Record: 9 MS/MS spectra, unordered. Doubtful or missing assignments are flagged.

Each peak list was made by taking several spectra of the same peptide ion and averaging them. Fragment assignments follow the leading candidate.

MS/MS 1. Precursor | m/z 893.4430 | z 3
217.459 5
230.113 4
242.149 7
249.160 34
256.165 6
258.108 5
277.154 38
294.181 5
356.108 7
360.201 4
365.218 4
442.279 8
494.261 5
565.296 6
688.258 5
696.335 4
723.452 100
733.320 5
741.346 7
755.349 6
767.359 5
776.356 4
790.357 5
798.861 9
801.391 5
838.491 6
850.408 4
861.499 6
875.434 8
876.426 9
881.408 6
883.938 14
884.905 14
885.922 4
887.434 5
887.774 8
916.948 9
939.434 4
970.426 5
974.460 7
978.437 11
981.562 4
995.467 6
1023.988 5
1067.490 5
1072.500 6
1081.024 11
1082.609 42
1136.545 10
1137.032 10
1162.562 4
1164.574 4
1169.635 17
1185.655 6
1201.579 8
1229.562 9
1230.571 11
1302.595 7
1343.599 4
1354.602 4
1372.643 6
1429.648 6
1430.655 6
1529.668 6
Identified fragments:
| m/z | ion |
|---|---|
| 723.452 | y7+ |
| 1082.609 | y10+ |
| 277.154 | b2+ |
| 249.160 | a2+ |
| 1169.635 | y11+ |
| 978.437 | b16++ |
| 1081.024 | y19++ |
| 1137.032 | y20-NH3++ 13C |
| 1136.545 | y20-NH3++ |
| 916.948 | y16++ |
| 798.861 | b13++ |
| 887.774 | parent-NH3+++ |
| 442.279 | y4+ |
| 1201.579 | y21++ |
| 242.149 | internal-IQ |
| 974.460 | y17++ |
| 256.165 | internal-AIA |
| 1372.643 | b11+ |
| 1072.500 | y19-NH3++ |
| 838.491 | y8+ |
| 755.349 | b12++ |
| 1023.988 | y18++ |
| 801.391 | y21+++ |
| 790.357 | b13-NH3++ |
| 887.434 | parent-H2O+++ |
| 1354.602 | b11-H2O+ |
Top candidate: IYIQNVDHC(+71.04)NTHSPFDPAIAPVR
Estimated confidence: near certain, 99%
Theoretical neutral mass: 2677.3071 Da | Protein match: Ribonucleoside-diphosphate reductase 1 subunit alpha (nrdA, P00452)

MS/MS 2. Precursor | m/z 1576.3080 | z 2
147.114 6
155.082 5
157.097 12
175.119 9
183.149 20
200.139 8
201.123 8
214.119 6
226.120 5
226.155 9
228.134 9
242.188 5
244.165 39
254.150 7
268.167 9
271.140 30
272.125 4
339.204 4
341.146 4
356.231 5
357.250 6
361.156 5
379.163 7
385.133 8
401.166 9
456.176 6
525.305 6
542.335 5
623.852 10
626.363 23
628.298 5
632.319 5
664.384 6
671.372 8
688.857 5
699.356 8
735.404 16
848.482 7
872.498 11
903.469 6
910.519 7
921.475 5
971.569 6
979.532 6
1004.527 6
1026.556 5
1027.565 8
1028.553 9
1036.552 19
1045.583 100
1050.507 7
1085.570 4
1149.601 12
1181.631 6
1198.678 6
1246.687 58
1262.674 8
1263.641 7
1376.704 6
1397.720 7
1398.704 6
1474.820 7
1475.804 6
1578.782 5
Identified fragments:
| m/z | ion |
|---|---|
| 1246.687 | y11+ |
| 244.165 | y2+ |
| 1036.552 | y9+ |
| 735.404 | y6+ |
| 401.166 | internal-EGVD |
| 226.155 | y2-H2O+ |
| 268.167 | internal-PLG |
| 671.372 | b6+ |
| 1474.820 | y13+ |
| 379.163 | internal-SQY |
| 848.482 | y7+ |
| 979.532 | y8+ |
| 525.305 | b5-NH3+ |
| 1475.804 | y13+ 13C |
| 357.250 | y3+ |
| 147.114 | y1+ |
| 1398.704 | y25++ |
| 242.188 | b2+ |
| 356.231 | b3+ |
| 542.335 | b5+ |
| 361.156 | internal-M(+15.99)VN |
| 1578.782 | b14+ |
| 272.125 | internal-GVD |
| 339.204 | b3-NH3+ |
Top candidate: IKNSVETM(+15.99)M(+15.99)VNLEGVDIPLGMISQYLPK
Estimated confidence: likely, 65%
Could also be: IKNSVETMM(+15.99)VNLEGVDIP(+15.99)LGMISQYLPK (long shot, 25%); IKNSVETMM(+15.99)VNLEGVDIPLGM(+15.99)ISQYLPK (long shot, 5%)
Protein match: D-tagatose-1,6-bisphosphate aldolase subunit GatZ (gatZ, P0C8J8)

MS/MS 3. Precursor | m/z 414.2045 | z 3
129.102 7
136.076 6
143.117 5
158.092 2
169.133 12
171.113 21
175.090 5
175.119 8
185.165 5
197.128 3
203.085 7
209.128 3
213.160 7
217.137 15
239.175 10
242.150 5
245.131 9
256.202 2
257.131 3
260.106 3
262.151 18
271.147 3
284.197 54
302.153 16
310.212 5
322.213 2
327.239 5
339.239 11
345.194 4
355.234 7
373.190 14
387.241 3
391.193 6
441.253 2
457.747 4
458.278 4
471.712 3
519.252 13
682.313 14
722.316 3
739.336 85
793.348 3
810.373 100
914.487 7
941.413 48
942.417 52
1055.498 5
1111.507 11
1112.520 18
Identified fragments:
| m/z | ion |
|---|---|
| 810.373 | y7+ |
| 739.336 | y6+ |
| 284.197 | b3+ |
| 171.113 | b2+ |
| 262.151 | y2+ |
| 682.313 | y5+ |
| 519.252 | y4+ |
| 175.119 | y1+ |
| 391.193 | y3+ |
| 136.076 | imm. Y |
| 143.117 | a2+ |
| 793.348 | y7-NH3+ |
| 722.316 | y6-NH3+ |
| 256.202 | a3+ |
| 158.092 | y1-NH3+ |
Top candidate: LGLM(+15.99)AGYQESR
Estimated confidence: near certain, 99%
Theoretical neutral mass: 1239.5918 Da | Protein match: Protease 7 (ompT, P09169)

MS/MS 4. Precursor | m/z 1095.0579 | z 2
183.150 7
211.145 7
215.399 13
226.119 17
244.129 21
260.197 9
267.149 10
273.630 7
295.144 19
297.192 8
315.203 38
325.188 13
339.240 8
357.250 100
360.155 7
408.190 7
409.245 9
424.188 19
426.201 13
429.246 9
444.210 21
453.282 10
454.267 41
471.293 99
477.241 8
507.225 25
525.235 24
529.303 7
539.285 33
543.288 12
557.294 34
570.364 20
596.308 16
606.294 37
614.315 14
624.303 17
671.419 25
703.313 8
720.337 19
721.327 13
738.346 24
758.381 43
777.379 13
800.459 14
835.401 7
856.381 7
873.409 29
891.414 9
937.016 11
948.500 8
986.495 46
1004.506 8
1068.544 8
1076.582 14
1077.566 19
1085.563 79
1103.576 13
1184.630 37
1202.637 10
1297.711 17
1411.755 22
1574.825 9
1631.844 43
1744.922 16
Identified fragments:
| m/z | ion |
|---|---|
| 1085.563 | y10+ |
| 986.495 | y9+ |
| 758.381 | y7+ |
| 315.203 | y3+ |
| 1184.630 | y11+ |
| 557.294 | b5+ |
| 539.285 | b5-H2O+ |
| 873.409 | y8+ |
| 444.210 | b4+ |
| 1297.711 | y12+ |
| 596.308 | b6-H2O+ |
| 614.315 | b6+ |
| 426.201 | b4-H2O+ |
| 777.379 | b7+ |
| 543.288 | y5+ |
| 429.246 | y4+ |
| 1068.544 | y10-NH3+ |
| 297.192 | y3-H2O+ |
| 856.381 | y8-NH3+ |
| 529.303 | a5+ |
Top candidate: EADKLGYN(+0.98)LVVLDSQNNPAK
Estimated confidence: very likely, 95%
Theoretical neutral mass: 2188.1012 Da | Protein match: Ribose import binding protein RbsB (rbsB, P02925)

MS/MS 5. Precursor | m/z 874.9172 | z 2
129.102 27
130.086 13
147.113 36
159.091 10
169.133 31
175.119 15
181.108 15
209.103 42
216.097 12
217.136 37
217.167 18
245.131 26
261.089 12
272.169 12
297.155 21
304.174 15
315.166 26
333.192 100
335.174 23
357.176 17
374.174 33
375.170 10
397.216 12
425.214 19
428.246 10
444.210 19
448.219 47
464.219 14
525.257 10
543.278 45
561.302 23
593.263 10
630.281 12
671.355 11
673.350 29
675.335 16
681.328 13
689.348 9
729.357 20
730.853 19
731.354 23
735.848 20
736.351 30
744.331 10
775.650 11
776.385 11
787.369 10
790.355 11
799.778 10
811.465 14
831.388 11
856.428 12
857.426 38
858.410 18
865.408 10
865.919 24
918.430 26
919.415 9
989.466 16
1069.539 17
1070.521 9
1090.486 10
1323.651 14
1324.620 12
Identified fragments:
| m/z | ion |
|---|---|
| 147.113 | y1+ |
| 736.351 | b14++ |
| 129.102 | y1-H2O+ |
| 865.919 | parent-H2O++ |
| 731.354 | y13++ |
| 335.174 | y3+ |
| 425.214 | b4+ |
| 464.219 | y4+ |
| 130.086 | y1-NH3+ |
| 397.216 | a4+ |
| 1324.620 | y12+ |
| 831.388 | y15++ |
| 593.263 | y5+ |
Top candidate: SSIHSYR(+0.98)GPGLEEGMK
Estimated confidence: near certain, 99%
Theoretical neutral mass: 1747.8199 Da | Protein match: 2-dehydro-3-deoxyphosphooctonate aldolase (kdsA, P0A715)

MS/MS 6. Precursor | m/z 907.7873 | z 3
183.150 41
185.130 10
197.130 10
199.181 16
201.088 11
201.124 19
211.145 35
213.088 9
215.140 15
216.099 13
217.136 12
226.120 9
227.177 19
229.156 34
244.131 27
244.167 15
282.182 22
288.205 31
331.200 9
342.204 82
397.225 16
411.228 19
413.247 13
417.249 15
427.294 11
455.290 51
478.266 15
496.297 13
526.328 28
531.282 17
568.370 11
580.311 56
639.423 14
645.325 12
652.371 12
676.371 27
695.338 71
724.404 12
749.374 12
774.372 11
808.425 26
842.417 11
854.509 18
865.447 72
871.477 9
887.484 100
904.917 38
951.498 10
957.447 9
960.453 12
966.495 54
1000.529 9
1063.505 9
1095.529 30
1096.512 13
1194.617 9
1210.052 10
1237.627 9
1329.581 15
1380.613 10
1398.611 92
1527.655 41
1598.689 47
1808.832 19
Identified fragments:
| m/z | ion |
|---|---|
| 342.204 | b3+ |
| 865.447 | y7+ |
| 695.338 | y5+ |
| 580.311 | y4+ |
| 966.495 | y8+ |
| 455.290 | b4+ |
| 288.205 | y2+ |
| 1095.529 | y9+ |
| 808.425 | y6+ |
| 282.182 | internal-PLA |
| 411.228 | internal-PLAE |
| 201.124 | a2+ |
| 854.509 | b8+ |
| 417.249 | y3+ |
| 427.294 | a4+ |
| 568.370 | b5+ |
| 1194.617 | y10+ |
Top candidate: IDLLLASQPLAEC(+57.02)CVETGIDYEIR
Estimated confidence: near certain, 99%
Theoretical neutral mass: 2720.3401 Da | Protein match: Exodeoxyribonuclease III (xthA, P09030)

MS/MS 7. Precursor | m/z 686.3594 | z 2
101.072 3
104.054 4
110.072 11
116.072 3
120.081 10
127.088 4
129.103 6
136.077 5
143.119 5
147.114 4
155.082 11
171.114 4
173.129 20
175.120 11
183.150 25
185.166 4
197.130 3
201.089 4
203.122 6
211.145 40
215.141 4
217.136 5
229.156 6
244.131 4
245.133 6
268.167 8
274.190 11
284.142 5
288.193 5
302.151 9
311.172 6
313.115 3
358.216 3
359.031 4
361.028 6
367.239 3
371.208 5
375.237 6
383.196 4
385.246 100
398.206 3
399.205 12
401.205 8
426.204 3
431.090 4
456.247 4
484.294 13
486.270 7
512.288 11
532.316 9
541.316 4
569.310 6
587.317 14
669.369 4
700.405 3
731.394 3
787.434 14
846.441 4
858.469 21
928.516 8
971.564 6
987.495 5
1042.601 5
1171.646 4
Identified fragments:
| m/z | ion |
|---|---|
| 512.288 | y9-H2O++ |
| 274.190 | y2+ |
| 175.120 | y1+ |
| 928.516 | y8+ |
| 486.270 | y4+ |
| 371.208 | y3-H2O+ |
| 456.247 | y8-NH3++ |
| 426.204 | b4-H2O+ |
| 313.115 | b3-H2O+ |
Top candidate: ENSLSELLPDVR
Estimated confidence: very likely, 90%
Theoretical neutral mass: 1370.7042 Da

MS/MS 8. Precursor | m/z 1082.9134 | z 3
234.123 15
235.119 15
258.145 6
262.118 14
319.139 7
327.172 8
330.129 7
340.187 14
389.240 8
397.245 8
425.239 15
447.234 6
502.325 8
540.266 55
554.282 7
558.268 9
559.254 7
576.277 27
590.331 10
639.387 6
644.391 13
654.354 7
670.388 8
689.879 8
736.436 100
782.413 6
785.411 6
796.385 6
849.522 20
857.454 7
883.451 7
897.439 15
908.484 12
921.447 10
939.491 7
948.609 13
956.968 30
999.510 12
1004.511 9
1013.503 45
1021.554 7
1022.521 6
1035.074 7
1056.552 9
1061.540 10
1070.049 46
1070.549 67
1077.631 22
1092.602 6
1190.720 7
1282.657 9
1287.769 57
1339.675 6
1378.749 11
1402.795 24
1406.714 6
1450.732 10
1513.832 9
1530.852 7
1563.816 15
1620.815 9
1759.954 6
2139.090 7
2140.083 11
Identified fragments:
| m/z | ion |
|---|---|
| 736.436 | y6+ |
| 1287.769 | y11+ |
| 540.266 | internal-PIDVD |
| 1402.795 | y12+ |
| 1077.631 | y9+ |
| 849.522 | y7+ |
| 425.239 | internal-PIDV |
| 340.187 | internal-PIE |
| 644.391 | y11++ |
| 590.331 | internal-PHLIE |
| 1513.832 | y13-NH3+ |
| 502.325 | y4+ |
| 389.240 | y3+ |
| 330.129 | internal-DVD |
| 1035.074 | y18-NH3++ |
| 1530.852 | y13+ |
| 1190.720 | y10+ |
| 639.387 | y5+ |
| 258.145 | a3+ |
Top candidate: GLDHATGDAIIPIDVDLQDPIEVIPHLIEK
Estimated confidence: very likely, 90%
Theoretical neutral mass: 3245.7184 Da | Protein match: Prophage bactoprenol glucosyl transferase homolog (yfdH, P77293)

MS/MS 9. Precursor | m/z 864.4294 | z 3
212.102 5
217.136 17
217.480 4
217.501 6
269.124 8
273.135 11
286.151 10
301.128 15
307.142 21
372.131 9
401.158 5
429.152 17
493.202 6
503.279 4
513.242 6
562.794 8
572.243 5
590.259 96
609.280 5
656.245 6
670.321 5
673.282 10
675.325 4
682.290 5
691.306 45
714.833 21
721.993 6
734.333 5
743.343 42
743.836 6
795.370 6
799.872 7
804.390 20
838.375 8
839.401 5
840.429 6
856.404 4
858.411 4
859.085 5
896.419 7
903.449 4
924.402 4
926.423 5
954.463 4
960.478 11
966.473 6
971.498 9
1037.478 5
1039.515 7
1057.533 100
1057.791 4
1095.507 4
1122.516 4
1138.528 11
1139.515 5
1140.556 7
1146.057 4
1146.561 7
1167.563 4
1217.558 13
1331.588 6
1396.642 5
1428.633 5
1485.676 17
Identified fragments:
| m/z | ion |
|---|---|
| 804.390 | b15-H2O++ |
| 301.128 | b2+ |
| 273.135 | a2+ |
| 562.794 | b10++ |
| 838.375 | y7+ |
| 1146.561 | y21++ 13C |
| 966.473 | y8+ |
| 840.429 | b8+ |
| 670.321 | b6+ |
| 1396.642 | y12+ |
| 734.333 | y13++ |
| 1095.507 | y9+ |
| 858.411 | parent-H2O+++ |
| 1146.057 | y21++ |
| 954.463 | b9+ |
| 675.325 | y6+ |
| 503.279 | y4+ |
Top candidate: HYGALQGLNK(+42.01)AETAEKYGDEQVK
Estimated confidence: near certain, 99%
Theoretical neutral mass: 2590.2663 Da | Protein match: 2,3-bisphosphoglycerate-dependent phosphoglycerate mutase (gpmA, P62707)

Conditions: Sampled organism(s): Escherichia coli. Fragmentation was done with HCD.